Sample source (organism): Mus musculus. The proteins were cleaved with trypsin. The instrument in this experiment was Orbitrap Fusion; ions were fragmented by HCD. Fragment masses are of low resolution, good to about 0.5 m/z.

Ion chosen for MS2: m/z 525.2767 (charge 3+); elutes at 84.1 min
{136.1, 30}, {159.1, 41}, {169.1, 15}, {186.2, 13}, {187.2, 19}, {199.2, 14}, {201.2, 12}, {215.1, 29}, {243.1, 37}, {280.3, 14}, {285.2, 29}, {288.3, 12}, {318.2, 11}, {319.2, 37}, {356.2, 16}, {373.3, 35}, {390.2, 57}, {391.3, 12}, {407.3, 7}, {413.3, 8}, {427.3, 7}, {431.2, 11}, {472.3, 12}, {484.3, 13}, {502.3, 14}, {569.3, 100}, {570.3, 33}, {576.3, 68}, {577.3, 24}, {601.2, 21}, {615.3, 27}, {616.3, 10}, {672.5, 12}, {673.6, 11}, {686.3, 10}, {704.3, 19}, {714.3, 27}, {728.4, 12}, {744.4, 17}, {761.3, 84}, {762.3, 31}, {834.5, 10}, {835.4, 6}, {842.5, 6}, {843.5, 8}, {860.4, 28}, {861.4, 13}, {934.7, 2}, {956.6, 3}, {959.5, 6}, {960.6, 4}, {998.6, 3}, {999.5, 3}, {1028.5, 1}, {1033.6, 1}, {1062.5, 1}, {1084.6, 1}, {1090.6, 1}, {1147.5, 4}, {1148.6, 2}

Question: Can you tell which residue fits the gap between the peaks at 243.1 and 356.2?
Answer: The distance between the peaks is 113.1, which fits the residue mass of leucine or isoleucine (L/I), 113.1.

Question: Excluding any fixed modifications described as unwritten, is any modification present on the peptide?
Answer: Nope.

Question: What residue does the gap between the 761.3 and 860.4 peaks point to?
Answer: Observed difference: 99.1. Matching residue: valine (V). Residue mass: 99.1.

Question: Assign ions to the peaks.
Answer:
319.2,y3
390.2,y4
576.3,y5
704.3,y6
761.3,y7
860.4,y8
959.5,y9
1090.6,y10
1147.5,y11
243.1,b2
356.2,b3
427.3,b4
484.3,b5
615.3,b6
714.3,b7
407.3,b8^2
998.6,b10
686.3,y6-H2O
843.5,y8-NH3
215.1,a2
159.1,imm. W
391.3,y4+i
577.3,y5+i
616.3,b6+i
762.3,y7+i
861.4,y8+i
960.6,y9+i
999.5,b10+i
1148.6,y11+i

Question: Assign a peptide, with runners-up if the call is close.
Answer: LEIAGMVVGQWAGSR [0.99]

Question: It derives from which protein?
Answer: Constitutive coactivator of PPAR-gamma-like protein 2 (Fam120c, Q8C3F2), residues 953 to 967.